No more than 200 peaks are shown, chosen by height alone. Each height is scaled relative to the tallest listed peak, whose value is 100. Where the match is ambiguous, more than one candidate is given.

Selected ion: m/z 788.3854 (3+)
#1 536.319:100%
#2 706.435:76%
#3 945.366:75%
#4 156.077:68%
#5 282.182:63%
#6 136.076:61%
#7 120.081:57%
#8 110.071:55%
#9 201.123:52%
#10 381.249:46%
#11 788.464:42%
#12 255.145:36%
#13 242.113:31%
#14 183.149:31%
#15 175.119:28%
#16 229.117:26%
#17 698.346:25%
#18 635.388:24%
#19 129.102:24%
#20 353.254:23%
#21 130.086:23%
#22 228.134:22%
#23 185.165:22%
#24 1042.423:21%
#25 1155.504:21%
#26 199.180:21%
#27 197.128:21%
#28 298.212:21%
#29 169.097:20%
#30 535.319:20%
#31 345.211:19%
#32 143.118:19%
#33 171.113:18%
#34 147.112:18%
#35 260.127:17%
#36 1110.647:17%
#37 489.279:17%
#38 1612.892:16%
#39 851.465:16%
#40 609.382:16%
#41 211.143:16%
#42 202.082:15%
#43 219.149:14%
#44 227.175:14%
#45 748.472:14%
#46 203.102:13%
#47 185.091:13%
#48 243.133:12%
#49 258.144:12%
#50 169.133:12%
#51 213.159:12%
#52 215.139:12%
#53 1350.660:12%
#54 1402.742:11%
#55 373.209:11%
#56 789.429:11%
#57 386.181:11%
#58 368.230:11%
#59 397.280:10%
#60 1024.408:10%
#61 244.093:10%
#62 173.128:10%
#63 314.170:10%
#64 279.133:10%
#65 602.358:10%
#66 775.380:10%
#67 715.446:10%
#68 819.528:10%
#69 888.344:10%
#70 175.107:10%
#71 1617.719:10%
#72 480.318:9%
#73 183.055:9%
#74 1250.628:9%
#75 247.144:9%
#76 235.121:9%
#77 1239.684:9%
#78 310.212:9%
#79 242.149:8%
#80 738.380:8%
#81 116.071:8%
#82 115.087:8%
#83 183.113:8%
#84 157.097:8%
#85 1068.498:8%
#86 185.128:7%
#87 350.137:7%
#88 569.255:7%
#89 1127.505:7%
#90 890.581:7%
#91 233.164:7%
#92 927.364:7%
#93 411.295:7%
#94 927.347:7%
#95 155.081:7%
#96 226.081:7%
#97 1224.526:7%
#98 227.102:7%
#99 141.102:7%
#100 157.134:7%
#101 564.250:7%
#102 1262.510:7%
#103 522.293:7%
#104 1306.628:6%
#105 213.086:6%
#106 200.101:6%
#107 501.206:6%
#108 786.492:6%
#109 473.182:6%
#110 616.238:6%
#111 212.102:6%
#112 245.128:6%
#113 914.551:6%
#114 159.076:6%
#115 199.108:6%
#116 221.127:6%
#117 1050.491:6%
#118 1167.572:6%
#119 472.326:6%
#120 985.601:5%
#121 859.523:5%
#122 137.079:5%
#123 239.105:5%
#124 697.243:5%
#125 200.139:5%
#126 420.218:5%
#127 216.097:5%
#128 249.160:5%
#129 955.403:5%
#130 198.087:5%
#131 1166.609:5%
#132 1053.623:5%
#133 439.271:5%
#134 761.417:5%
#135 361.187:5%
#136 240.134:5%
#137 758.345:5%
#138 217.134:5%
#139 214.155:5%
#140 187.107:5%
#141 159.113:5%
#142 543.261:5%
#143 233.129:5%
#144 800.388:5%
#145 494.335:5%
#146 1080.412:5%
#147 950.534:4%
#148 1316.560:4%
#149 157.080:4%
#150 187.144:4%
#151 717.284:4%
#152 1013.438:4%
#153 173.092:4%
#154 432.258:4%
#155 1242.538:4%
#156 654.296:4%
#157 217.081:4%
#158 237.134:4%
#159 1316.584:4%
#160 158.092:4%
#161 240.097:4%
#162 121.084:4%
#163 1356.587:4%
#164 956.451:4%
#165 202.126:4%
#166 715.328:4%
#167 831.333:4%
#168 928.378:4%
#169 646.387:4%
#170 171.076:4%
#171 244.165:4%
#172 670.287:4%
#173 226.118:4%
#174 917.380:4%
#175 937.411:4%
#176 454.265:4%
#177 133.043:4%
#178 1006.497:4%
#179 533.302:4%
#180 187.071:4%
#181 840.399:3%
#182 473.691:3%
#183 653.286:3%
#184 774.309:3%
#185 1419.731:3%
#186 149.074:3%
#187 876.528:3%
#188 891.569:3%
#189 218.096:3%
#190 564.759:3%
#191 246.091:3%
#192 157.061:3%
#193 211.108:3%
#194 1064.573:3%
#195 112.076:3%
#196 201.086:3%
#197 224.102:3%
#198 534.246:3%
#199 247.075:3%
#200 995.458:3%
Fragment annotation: 110.071 [immonium H] | 120.081 [immonium F] | 121.084 [immonium F isotope] | 156.077 [y1] | 157.080 [y1 isotope] | 198.087 [internal TGG-H2O] | 212.102 [internal GGP] | 216.097 [internal TGG] | 221.127 [a2] | 237.134 [y2-H2O] | 255.145 [y2] | 282.182 [internal PAL] | 310.212 [internal LVP] | 350.137 [b6-H2O^2+] | 368.230 [y3] | 381.249 [internal LVPA] | 386.181 [b3] | 439.271 [y4] | 473.182 [b10^2+] | 501.206 [b4] | 536.319 [y5] | 543.261 [internal PLSNM] | 569.255 [b12-H2O^2+] | 616.238 [b5] | 635.388 [y6] | 670.287 [b14-NH3^2+] | 717.284 [b6] | 748.472 [y7] | 774.309 [b7] | 831.333 [b8] | 876.528 [y8] | 888.344 [b9] | 927.364 [b10-H2O] | 945.366 [b10] | 1024.408 [b11-H2O] | 1042.423 [b11] | 1127.505 [a12] | 1155.504 [b12] | 1224.526 [b13-H2O] | 1242.538 [b13] | 1356.587 [b14]
Sequence: TFHDDTGGGGPLSNMQLVPALVH
Certainty: 99%
Elemental formula: C103H159N29O33S | Calculated mass: 2362.1376 Da | Precursor error: -1.4 ppm | Explained intensity: 32% | Observed mass: 2362.134 Da | Peptide ends: one end was not made by the enzyme

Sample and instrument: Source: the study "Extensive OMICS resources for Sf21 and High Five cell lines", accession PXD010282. The study covers Spodoptera frugiperda and Trichoplusia ni. The sample: strain: Sf21; material: cells; extract: tryptic peptides, high pH reversed-phase prefractionated; method: MaxQuant Andromeda peak list, HCD FTMS. Protease for the digest: trypsin. The peak lists were processed by MaxQuant, which moves fragments of known charge to their 1+ m/z.